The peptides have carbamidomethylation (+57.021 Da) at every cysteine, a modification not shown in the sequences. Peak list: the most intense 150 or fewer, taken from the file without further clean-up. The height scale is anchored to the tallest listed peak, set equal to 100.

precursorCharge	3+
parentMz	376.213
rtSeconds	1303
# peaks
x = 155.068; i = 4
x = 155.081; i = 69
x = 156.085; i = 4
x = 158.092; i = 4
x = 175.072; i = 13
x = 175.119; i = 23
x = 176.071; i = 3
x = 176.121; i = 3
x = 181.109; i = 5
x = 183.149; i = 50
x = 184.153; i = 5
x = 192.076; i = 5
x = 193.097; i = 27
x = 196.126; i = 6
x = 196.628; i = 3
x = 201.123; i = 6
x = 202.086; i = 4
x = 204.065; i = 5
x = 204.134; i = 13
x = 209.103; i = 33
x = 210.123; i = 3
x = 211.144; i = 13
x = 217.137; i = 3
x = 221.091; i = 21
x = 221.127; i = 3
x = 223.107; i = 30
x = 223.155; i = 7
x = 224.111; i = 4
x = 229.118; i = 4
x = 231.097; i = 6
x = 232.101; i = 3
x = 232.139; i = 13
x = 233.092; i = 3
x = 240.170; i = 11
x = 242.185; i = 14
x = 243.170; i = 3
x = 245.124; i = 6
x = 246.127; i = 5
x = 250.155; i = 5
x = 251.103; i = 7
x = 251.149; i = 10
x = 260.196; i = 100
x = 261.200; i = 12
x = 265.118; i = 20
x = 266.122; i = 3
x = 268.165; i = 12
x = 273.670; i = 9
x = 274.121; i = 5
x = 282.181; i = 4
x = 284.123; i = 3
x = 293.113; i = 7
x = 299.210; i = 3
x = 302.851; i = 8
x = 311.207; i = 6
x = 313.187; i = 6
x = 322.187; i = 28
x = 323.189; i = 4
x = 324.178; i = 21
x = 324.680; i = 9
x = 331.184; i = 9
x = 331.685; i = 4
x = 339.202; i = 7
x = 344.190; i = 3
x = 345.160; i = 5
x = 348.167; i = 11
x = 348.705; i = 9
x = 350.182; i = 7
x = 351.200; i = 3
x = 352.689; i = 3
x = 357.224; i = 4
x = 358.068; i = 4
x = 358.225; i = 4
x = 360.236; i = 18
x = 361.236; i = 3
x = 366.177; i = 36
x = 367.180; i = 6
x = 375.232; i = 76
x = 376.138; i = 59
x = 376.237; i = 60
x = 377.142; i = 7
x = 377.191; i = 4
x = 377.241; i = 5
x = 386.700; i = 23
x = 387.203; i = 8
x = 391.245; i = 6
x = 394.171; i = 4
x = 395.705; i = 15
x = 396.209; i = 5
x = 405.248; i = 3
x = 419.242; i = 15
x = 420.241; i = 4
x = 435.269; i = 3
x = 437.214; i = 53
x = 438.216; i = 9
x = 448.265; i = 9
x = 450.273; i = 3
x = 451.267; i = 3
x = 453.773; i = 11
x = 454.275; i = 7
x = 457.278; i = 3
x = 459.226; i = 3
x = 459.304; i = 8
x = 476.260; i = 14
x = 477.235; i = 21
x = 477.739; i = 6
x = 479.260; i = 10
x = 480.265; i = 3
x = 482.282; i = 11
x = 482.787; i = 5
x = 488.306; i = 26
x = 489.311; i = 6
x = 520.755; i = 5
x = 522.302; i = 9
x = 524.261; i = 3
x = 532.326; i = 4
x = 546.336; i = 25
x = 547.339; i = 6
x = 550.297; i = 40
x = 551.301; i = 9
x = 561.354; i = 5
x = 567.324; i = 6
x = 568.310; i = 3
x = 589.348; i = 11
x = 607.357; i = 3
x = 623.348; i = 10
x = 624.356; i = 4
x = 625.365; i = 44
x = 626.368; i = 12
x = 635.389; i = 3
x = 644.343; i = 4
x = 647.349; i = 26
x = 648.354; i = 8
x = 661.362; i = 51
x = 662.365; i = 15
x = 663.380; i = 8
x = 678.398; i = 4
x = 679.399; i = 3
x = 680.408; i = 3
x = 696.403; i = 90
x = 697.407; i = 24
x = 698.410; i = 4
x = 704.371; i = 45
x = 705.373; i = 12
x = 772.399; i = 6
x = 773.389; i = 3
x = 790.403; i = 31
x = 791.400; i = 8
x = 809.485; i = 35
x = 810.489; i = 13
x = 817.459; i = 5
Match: YGPIAHIDLK (99%)
PTMs: none | Chemical formula: C53H83N13O14 | Calculated mass: 1125.6182 Da | Backbone bonds with an ion: 7 of 9 | Observed mass: 1125.617 Da
Fragment assignments: 193.097 a2; 221.091 b2; 242.185 y2-H2O; 243.170 y2-NH3; 260.196 y2; 261.200 y2 isotope; 268.165 GPI internal; 282.181 PIA internal; 302.851 y8 3+; 313.187 y5 2+; 322.187 IAH internal; 323.189 IAH internal isotope; 339.202 GPIA internal; 348.705 y6 2+; 366.177 HID internal; 367.180 HID internal isotope; 405.248 y7 2+; 419.242 PIAH internal; 435.269 IAHI internal; 437.214 AHID internal; 438.216 AHID internal isotope; 453.773 y8 2+; 454.275 y8 2+ isotope; 479.260 HIDL internal; 480.265 HIDL internal isotope; 482.282 y9 2+; 482.787 y9 2+ isotope; 488.306 y4; 489.311 y4 isotope; 532.326 PIAHI internal; 607.357 y5-H2O; 625.365 y5; 626.368 y5 isotope; 647.349 PIAHID internal; 648.354 PIAHID internal isotope; 678.398 y6-H2O; 679.399 y6-H2O isotope; 680.408 y6-H2O 2nd isotope; 696.403 y6; 697.407 y6 isotope; 698.410 y6 2nd isotope; 809.485 y7; 810.489 y7 isotope

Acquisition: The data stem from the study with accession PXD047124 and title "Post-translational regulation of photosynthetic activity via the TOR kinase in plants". The specimen is from Nicotiana benthamiana. Experimental condition: material: leaf; treatment: AZD-8055 (TOR inhibitor); dose: 10 µM. The proteins were cleaved with trypsin. Recorded with HCD fragmentation (instrument: Q Exactive).